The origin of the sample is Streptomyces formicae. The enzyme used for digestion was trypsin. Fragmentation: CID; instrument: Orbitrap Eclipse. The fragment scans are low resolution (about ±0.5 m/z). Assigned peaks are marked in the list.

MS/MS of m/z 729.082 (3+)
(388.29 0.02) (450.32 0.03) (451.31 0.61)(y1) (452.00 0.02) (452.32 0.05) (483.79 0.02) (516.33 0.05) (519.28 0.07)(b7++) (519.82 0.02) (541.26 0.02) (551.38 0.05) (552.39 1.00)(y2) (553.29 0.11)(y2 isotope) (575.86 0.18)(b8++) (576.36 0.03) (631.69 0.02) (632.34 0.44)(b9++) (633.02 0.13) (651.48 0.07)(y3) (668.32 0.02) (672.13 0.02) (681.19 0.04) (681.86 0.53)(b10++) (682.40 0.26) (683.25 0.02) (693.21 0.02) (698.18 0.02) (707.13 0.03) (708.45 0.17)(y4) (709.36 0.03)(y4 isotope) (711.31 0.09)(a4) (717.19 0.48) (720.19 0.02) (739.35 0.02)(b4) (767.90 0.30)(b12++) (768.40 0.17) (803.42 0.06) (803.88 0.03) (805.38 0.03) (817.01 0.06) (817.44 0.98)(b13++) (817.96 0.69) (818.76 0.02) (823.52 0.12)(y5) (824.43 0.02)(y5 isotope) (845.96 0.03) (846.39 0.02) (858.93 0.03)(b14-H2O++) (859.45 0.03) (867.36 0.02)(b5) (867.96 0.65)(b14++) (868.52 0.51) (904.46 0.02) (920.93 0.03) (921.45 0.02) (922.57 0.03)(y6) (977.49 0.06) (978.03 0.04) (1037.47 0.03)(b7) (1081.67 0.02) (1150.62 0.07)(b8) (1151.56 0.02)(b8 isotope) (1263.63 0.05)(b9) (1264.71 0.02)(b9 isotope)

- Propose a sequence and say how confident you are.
  (tmtpro)-DFGDQVALLVDGVTK(tmtpro) - 99%

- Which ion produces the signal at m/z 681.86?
  Ion b10++ is the peak at m/z 681.86: the first 10 residues (DFGDQVALLV), charge 2+.

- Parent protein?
  GTP pyrophosphokinase (KY5_1297c, A0A291Q486), residues 194 to 208; it is shared, with other genes numbering 1.

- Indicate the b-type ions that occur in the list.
  b4, b5, b7, b8, b9, b10, b12, b13 and b14.